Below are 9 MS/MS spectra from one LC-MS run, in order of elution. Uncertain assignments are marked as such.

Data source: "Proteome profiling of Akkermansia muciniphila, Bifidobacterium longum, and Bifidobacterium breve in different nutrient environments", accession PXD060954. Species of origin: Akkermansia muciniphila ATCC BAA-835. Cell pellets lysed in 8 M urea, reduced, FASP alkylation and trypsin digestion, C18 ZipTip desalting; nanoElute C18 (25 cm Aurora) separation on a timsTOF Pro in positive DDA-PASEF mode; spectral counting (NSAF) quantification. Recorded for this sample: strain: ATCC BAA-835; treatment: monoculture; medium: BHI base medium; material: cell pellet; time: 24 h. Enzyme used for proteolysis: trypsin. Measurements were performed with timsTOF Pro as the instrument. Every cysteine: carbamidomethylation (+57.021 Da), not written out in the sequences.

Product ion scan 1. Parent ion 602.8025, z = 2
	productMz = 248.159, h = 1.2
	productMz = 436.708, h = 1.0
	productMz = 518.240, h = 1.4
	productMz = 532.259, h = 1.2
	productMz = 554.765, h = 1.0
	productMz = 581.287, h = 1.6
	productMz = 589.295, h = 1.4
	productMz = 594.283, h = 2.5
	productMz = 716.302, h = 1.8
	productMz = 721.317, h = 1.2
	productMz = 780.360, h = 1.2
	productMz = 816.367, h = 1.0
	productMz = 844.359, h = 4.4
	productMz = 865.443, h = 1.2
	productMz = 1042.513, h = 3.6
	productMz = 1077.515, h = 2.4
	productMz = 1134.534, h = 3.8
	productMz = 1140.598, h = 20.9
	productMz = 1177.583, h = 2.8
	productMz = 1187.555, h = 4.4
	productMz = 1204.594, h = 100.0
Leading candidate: GM(ox)RPEEQITK
P(correct): 0.90
Bonds covered: 3 of 9 | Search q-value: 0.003 | Protein match: Carbohydrate-selective porin OprB (Amuc_2127, B2UPQ8) | Protein's organism: Akkermansia muciniphila | Neutral mass: 1203.590 Da
Ions assigned: 248.159 -> y2 | 594.283 -> precursor-17^2+ | 716.302 -> b6 | 780.360 -> b7-64 | 816.367 -> a7 | 844.359 -> b7 | 1204.594 -> precursor

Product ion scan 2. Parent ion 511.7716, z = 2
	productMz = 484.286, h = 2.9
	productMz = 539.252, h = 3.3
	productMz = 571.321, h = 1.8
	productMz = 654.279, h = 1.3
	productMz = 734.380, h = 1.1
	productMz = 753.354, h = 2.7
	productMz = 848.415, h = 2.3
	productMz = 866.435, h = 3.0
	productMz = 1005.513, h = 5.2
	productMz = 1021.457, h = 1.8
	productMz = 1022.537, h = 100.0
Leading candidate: RIVDSYGGR
P(correct): 0.90
Bonds covered: 7 of 8 | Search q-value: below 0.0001 | Protein match: histidine kinase (Amuc_0858, B2UQF6) | Protein's organism: Akkermansia muciniphila | Neutral mass: 1021.529 Da
Ions assigned: 484.286 -> b4 | 539.252 -> y5 | 571.321 -> b5 | 654.279 -> y6 | 734.380 -> b6 | 753.354 -> y7 | 848.415 -> b8 | 866.435 -> y8 | 1022.537 -> precursor

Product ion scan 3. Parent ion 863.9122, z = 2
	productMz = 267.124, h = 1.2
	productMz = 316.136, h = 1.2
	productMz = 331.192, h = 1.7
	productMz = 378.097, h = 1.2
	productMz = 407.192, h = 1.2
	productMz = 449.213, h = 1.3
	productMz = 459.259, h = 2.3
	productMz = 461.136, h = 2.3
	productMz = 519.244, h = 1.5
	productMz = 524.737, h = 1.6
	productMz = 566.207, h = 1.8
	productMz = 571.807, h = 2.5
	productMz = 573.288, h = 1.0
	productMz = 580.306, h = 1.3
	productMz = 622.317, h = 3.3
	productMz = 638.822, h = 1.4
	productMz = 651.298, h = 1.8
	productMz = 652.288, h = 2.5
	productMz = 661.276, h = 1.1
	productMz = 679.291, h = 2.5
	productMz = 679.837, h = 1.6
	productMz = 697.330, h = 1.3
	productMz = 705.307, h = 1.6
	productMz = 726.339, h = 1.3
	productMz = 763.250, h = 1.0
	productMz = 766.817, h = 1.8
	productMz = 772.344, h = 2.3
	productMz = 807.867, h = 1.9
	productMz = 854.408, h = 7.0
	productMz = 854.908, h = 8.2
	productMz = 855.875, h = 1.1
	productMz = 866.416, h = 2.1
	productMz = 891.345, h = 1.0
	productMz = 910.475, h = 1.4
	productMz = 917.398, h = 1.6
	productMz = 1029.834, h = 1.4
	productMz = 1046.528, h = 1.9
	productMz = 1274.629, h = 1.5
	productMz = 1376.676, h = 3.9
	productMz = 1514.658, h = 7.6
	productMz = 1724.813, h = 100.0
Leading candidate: IVEM(ox)SDAETIYQSPK
P(correct): 0.90
Bonds covered: 4 of 14 | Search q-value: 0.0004 | Protein match: Oligopeptide/dipeptide ABC transporter, ATPase subunit (Amuc_1851, B2UN54) | Protein's organism: Akkermansia muciniphila | Neutral mass: 1725.810 Da
Ions assigned: 331.192 -> y3 | 459.259 -> y4 | 622.317 -> y5 | 854.908 -> precursor-18^2+ | 1514.658 -> y13

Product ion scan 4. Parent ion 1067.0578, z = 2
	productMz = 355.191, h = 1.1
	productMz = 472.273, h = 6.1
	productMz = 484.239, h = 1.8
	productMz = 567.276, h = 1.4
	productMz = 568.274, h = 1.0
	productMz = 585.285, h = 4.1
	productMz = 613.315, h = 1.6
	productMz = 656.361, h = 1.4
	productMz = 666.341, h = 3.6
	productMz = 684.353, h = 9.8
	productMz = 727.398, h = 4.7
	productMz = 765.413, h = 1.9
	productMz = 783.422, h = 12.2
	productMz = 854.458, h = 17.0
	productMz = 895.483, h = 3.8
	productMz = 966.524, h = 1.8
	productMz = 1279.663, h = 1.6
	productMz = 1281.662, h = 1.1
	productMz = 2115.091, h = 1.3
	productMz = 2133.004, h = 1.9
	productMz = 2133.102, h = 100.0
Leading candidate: APVSETVVAPSEAPAPSAPVEK
P(correct): 0.90
Bonds covered: 10 of 21 | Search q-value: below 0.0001 | Protein match: Uncharacterized protein (Amuc_1129, B2UR70) | Protein's organism: Akkermansia muciniphila | Neutral mass: 2132.101 Da
Ions assigned: 355.191 -> b4 | 472.273 -> y4 | 484.239 -> b5 | 567.276 -> b6-18 | 568.274 -> b6-18 13C | 585.285 -> b6 | 613.315 -> y6-17 | 656.361 -> a7 | 666.341 -> b7-18 | 684.353 -> b7 | 727.398 -> y7 | 765.413 -> b8-18 | 783.422 -> b8 | 854.458 -> b9 | 895.483 -> y9 | 966.524 -> y10 | 1279.663 -> y13 | 2133.102 -> precursor

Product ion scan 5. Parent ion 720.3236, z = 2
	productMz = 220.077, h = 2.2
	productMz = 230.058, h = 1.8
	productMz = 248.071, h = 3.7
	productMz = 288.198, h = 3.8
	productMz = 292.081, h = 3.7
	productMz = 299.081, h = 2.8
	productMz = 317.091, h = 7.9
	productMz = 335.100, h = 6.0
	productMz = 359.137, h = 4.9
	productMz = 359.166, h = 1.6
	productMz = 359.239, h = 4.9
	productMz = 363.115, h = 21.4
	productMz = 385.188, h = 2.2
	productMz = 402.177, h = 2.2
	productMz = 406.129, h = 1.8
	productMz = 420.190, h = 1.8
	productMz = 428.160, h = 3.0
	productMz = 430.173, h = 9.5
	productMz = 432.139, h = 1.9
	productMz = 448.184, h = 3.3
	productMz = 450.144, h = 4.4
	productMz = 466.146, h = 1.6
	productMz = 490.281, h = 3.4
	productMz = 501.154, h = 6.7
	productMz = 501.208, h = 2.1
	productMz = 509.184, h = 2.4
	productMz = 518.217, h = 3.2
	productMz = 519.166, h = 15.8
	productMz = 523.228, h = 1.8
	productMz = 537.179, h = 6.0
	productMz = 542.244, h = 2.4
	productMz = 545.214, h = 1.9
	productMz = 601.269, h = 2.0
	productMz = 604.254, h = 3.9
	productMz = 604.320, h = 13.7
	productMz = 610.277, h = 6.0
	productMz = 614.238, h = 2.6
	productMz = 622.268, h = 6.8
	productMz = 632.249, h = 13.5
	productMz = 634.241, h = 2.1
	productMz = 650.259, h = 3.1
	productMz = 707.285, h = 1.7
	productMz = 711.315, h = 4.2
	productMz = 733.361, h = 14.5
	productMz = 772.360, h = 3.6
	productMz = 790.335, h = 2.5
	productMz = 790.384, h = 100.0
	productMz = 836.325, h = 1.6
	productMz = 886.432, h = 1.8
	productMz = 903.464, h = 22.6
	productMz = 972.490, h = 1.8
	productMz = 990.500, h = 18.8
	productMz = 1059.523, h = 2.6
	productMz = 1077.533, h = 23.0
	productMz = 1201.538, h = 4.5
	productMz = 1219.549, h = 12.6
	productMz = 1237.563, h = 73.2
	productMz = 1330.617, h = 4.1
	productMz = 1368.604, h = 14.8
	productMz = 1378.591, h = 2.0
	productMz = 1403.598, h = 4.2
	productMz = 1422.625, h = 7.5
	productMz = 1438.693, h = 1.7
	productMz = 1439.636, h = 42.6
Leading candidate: AMCSSIGENMALR
P(correct): 0.99
Bonds covered: 11 of 12 | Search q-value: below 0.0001 | Protein match: Elongation factor Ts (tsf, B2UPX5) | Protein's organism: Akkermansia muciniphila | Neutral mass: 1438.633 Da
Ions assigned: 230.058 -> internal CS-18 | 248.071 -> internal CS | 288.198 -> y2 | 317.091 -> internal CSS-18 | 335.100 -> internal CSS | 359.239 -> y3 | 363.115 -> b3 | 432.139 -> b4-18 | 448.184 -> internal CSSI | 450.144 -> b4 | 490.281 -> y4 | 509.184 -> a5 | 519.166 -> b5-18 | 537.179 -> b5 | 604.320 -> y5 | 610.277 -> y11-18^2+ | 622.268 -> a6 | 632.249 -> b6-18 | 650.259 -> b6 | 707.285 -> b7 | 711.315 -> precursor-18^2+ | 733.361 -> y6 | 790.384 -> y7 | 836.325 -> b8 | 886.432 -> y8-17 | 903.464 -> y8 | 972.490 -> y9-18 | 990.500 -> y9 | 1059.523 -> y10-18 | 1077.533 -> y10 | 1219.549 -> y11-18 | 1237.563 -> y11 | 1368.604 -> y12 | 1439.636 -> precursor

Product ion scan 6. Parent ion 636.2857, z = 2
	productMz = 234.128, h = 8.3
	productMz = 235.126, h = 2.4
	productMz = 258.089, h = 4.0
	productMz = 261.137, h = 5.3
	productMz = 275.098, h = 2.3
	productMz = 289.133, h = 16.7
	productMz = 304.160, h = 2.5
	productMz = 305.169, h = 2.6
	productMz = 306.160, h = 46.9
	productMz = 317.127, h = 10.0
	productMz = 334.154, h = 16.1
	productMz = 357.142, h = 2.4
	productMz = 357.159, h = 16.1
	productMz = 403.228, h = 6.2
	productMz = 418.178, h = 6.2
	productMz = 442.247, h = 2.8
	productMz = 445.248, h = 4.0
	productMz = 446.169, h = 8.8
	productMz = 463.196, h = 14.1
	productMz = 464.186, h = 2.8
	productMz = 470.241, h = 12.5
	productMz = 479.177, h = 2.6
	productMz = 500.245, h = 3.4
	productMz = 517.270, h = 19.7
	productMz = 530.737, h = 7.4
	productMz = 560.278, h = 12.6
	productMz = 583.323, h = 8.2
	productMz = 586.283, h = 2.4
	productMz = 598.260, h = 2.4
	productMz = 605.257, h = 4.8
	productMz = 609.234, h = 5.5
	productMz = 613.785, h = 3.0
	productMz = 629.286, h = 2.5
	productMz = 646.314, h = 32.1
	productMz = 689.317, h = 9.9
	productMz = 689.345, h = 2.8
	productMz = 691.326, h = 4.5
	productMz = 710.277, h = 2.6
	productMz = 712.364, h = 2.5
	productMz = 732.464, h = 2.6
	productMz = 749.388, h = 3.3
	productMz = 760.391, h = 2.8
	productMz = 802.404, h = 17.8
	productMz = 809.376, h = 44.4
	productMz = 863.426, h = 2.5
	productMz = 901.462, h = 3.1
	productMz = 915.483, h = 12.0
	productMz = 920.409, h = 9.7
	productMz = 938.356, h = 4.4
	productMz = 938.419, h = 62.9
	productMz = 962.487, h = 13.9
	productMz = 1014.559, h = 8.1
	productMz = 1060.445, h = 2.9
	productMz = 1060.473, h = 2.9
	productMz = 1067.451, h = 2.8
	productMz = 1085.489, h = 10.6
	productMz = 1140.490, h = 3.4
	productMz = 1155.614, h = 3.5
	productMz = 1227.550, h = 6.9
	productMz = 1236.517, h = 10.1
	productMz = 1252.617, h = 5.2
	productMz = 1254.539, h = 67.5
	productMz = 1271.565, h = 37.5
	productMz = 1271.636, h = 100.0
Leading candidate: WFEYENVER
P(correct): 0.99
Bonds covered: 7 of 8 | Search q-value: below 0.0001 | Protein match: Glycosyl transferase family 2 (Amuc_1582, B2ULL5) | Protein's organism: Akkermansia muciniphila | Neutral mass: 1270.557 Da
Ions assigned: 304.160 -> y2 | 306.160 -> a2 | 334.154 -> b2 | 403.228 -> y3 | 463.196 -> b3 | 500.245 -> y4-17 | 517.270 -> y4 | 629.286 -> y5-17 | 646.314 -> y5 | 809.376 -> y6 | 920.409 -> y7-18 | 938.419 -> y7 | 1085.489 -> y8 | 1271.565 -> precursor

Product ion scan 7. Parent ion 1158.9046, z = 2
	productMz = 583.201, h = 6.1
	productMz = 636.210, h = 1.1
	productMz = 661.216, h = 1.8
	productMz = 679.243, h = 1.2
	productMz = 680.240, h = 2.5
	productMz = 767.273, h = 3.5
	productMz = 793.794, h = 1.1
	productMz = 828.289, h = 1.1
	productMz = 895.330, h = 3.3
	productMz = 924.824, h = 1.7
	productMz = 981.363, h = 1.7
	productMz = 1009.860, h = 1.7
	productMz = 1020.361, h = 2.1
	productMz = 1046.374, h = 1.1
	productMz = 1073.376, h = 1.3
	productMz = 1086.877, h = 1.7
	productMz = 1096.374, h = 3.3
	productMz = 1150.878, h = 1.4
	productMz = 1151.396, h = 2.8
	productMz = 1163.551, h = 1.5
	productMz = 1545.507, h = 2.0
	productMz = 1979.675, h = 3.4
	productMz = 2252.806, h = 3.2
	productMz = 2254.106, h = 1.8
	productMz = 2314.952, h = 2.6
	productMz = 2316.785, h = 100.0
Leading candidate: KSCSCGSGASDM(ox)GGMGGMGGMGMM
P(correct): 0.70
Other candidates: KSCSCGSGASDMGGM(ox)GGMGGMGMM - 0.15
Protein match: Chaperonin GroEL (groEL, B2UKV8) | Protein's organism: Akkermansia muciniphila | Neutral mass: 2315.795 Da
Ions assigned, assuming the first: 583.201 -> y6 | 680.240 -> b6 | 767.273 -> b7 | 828.289 -> y9 | 895.330 -> b9 | 924.824 -> b20^2+ | 1009.860 -> b22-18^2+ | 1073.376 -> y12 | 1979.675 -> b21 | 2316.785 -> precursor

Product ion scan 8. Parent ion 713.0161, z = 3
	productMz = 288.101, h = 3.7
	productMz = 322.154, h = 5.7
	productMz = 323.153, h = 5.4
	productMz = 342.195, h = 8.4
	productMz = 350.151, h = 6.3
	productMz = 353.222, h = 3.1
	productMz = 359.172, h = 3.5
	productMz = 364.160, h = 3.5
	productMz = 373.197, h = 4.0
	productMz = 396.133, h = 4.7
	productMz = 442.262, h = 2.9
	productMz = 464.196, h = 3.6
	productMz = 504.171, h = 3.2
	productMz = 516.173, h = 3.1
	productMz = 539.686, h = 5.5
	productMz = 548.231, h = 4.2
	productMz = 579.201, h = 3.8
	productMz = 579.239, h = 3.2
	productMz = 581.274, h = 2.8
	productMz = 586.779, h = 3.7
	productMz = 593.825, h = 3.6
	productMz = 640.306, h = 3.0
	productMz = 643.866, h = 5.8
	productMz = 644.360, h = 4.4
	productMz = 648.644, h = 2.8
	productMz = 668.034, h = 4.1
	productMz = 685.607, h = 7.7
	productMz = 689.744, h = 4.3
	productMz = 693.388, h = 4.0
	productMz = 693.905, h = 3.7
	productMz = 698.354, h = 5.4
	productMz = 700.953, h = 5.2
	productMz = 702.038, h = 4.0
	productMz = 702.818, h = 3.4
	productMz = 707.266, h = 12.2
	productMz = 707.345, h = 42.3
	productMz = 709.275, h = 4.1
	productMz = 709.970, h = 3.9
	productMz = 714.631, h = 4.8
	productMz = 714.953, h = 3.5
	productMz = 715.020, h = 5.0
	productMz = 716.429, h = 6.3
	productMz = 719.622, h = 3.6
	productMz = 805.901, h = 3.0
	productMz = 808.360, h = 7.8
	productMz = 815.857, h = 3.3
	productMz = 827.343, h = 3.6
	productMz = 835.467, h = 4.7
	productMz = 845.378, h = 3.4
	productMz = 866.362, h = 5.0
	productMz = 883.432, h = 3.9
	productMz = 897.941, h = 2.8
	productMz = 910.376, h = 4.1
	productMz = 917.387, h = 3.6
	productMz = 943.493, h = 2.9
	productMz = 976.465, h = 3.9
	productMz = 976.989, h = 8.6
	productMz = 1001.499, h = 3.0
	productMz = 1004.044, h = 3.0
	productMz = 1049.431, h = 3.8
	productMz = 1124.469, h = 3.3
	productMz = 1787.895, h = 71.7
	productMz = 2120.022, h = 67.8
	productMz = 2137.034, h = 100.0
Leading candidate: WYGGCEVVDKVEQLAIDR
P(correct): 0.60
Neutral mass: 2136.026 Da
Ions assigned: 322.154 -> a2 | 350.151 -> b2 | 464.196 -> b4 | 593.825 -> y10^2+ | 702.818 -> b12-18^2+ | 707.345 -> precursor-17^3+ | 1787.895 -> y16 | 2137.034 -> precursor

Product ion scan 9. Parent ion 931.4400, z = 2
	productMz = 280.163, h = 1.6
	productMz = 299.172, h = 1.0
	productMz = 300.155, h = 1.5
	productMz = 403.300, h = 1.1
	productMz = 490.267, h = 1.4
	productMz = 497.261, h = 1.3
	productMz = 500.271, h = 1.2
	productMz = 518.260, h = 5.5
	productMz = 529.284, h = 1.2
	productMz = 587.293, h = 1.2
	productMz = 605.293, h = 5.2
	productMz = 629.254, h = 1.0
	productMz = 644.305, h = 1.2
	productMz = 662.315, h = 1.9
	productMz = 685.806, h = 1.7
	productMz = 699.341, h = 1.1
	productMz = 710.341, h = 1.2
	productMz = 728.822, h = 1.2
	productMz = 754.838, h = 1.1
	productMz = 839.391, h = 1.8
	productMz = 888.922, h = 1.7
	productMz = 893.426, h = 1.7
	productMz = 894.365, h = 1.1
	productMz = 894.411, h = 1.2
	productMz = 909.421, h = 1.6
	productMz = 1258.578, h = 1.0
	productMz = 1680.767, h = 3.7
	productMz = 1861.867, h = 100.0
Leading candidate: SPLGYSGGDMEYLTMLK
P(correct): 0.90
Bonds covered: 4 of 16 | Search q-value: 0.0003 | Protein match: Glycosyl hydrolase family 109 protein 2 (Amuc_0920, B2UQL7) | Protein's organism: Akkermansia muciniphila | Neutral mass: 1860.865 Da
Ions assigned: 280.163 -> b3-18 | 490.267 -> a5 | 518.260 -> b5 | 587.293 -> b6-18 | 605.293 -> b6 | 644.305 -> b7-18 | 662.315 -> b7 | 839.391 -> y15^2+ | 1861.867 -> precursor